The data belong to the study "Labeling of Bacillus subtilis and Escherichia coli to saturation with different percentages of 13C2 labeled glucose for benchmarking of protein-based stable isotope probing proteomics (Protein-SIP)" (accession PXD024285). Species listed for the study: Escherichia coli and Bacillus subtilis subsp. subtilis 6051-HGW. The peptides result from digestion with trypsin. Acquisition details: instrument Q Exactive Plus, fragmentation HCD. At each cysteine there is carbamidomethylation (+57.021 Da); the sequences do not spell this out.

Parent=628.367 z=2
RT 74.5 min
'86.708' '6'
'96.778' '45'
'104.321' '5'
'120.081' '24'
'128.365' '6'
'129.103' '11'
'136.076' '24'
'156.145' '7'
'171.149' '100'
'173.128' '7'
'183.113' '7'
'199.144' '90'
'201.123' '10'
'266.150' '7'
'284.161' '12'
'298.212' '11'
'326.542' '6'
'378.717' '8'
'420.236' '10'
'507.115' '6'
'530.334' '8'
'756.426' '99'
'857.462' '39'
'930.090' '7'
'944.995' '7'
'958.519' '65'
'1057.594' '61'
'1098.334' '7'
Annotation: a2 = 171.149; y6 = 756.426; b2 = 199.144; y8 = 958.519; y9 = 1057.594; y7 = 857.462; b3 = 298.212; y7-H2O(2+) = 420.236; int VT = 201.123; y4 = 530.334; y6(2+) = 378.717; int VT-H2O = 183.113; int VT-CO = 173.128
Putative IDs: {"VVVTTPELLER": 0.99}
Molecular formula: C56H98N14O18
Share of listed intensity explained: 74%
From protein: Acetyl-coenzyme A synthetase (acsA, P39062)
Position in protein: 149-159
Order not fixed by the main ion series: P6-E7, L8-R11